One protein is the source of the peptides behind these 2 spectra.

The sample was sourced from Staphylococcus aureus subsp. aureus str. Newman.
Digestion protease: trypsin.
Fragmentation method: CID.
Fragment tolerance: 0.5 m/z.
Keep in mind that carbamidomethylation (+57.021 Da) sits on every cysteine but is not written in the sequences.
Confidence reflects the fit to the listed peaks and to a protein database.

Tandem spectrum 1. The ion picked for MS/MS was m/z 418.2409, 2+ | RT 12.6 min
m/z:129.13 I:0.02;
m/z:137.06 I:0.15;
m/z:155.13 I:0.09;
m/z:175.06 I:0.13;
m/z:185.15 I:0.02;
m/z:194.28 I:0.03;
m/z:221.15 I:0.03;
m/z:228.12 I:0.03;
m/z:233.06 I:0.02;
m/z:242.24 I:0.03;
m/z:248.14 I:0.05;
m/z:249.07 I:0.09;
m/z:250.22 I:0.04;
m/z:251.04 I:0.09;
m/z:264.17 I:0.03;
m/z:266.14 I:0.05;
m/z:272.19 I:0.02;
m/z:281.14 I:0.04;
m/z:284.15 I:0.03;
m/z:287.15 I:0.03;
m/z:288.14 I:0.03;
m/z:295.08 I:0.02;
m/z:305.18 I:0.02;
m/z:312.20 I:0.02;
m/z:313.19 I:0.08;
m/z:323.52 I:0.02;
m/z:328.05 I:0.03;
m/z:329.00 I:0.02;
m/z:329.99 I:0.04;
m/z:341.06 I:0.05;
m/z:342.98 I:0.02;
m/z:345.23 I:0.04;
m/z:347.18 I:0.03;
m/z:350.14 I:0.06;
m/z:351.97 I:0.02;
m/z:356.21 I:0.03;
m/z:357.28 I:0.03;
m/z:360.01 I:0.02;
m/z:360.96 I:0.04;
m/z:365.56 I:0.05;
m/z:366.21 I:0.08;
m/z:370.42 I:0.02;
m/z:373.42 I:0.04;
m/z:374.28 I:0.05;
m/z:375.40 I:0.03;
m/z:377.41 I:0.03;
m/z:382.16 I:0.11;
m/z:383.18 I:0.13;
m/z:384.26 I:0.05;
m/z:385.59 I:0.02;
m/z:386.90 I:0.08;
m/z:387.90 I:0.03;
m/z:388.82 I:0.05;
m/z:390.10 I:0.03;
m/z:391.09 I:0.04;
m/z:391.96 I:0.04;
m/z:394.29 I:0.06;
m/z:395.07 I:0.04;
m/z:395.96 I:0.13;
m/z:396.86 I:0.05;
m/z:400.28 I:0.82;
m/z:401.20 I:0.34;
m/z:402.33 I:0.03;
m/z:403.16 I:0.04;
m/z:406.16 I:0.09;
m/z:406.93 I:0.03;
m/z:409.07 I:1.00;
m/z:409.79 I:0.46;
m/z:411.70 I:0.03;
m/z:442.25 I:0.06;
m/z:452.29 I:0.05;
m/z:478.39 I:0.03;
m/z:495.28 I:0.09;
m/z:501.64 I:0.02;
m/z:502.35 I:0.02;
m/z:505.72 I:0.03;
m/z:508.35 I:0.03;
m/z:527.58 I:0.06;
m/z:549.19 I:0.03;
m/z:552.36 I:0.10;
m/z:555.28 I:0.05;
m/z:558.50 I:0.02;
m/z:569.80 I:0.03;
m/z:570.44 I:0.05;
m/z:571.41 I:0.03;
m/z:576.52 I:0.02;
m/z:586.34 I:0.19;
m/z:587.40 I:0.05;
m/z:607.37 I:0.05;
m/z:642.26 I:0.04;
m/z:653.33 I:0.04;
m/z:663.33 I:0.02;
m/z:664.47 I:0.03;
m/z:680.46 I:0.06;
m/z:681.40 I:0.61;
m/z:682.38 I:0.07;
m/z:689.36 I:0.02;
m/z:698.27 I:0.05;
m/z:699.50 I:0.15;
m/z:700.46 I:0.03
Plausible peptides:
1. NR[Label:13C(6)15N(4)]LTGEK[Label:13C(6)15N(2)] - very high
Fragment ions: 137.06 y1-H2O; 155.13 y1; 264.17 b2-NH3; 281.14 b2; 284.15 y2; 394.29 b3; 409.07 p-H2O^2+; 442.25 y4; 495.28 b4; 552.36 b5; 681.40 b6; 682.38 b6 13C

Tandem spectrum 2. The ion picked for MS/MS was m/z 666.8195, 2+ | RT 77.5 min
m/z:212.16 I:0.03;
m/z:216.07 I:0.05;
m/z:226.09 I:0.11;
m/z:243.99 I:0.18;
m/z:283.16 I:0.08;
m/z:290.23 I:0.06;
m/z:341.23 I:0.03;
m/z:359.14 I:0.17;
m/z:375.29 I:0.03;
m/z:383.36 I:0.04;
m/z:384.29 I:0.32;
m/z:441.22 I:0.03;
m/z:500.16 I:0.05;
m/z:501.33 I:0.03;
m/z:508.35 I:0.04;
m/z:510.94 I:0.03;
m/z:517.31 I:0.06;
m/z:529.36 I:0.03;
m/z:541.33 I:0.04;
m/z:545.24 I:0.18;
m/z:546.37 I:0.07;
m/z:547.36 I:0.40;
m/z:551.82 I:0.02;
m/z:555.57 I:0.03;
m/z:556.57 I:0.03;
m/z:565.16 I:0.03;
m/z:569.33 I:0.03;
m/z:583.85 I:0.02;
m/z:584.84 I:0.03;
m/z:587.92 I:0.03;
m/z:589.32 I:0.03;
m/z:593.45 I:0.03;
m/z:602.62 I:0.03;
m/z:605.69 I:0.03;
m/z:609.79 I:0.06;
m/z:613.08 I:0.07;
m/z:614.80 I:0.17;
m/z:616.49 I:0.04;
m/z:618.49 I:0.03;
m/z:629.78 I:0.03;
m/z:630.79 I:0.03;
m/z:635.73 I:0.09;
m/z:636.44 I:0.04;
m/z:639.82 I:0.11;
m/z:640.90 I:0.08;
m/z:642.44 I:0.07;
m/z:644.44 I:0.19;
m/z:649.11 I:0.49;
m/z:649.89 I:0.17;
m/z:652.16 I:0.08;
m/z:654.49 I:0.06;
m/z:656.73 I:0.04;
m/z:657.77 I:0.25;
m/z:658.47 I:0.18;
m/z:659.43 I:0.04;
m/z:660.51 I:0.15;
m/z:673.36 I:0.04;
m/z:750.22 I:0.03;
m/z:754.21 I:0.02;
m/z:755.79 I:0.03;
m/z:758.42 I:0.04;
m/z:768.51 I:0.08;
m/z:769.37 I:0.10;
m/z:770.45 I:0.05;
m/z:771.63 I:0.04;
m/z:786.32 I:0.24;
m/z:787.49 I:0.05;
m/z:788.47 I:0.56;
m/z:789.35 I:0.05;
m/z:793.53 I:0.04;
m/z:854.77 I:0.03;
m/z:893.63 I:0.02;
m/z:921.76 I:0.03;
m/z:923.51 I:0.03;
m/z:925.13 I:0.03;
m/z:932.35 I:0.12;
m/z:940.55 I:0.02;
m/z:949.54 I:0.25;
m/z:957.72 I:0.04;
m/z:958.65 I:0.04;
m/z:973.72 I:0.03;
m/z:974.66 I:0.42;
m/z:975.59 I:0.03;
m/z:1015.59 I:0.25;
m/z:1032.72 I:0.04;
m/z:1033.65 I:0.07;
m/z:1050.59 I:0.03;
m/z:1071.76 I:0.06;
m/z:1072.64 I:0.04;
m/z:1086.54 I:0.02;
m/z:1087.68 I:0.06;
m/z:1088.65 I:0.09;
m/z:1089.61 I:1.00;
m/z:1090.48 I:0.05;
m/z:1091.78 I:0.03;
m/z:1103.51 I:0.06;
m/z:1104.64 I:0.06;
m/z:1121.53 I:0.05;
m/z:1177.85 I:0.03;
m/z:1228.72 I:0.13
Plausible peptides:
1. NEDWQLYTAGK[Label:13C(6)15N(2)] - very high
Fragment ions: 212.16 y2; 216.07 a2; 226.09 b2-H2O; 243.99 b2; 283.16 y3; 341.23 b3-H2O; 359.14 b3; 384.29 y4; 517.31 a4; 529.36 y5-H2O; 545.24 b4; 546.37 b4 13C; 547.36 y5; 642.44 y6-H2O; 657.77 p-H2O^2+; 660.51 y6; 673.36 b5; 758.42 a6; 769.37 b6-NH3; 786.32 b6; 787.49 b6 13C; 788.47 y7; 789.35 y7 13C; 932.35 b7-NH3; 949.54 b7; 974.66 y8; 975.59 y8 13C; 1050.59 b8; 1089.61 y9; 1090.48 y9 13C; 1103.51 b9-H2O; 1121.53 b9

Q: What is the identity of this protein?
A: Probable malate:quinone oxidoreductase 2 (mqo2, P65424).

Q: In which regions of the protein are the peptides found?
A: NRLTGEK (226-232), NEDWQLYTAGK (386-396).

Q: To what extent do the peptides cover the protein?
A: Sequence coverage: 18/498 residues, 4%.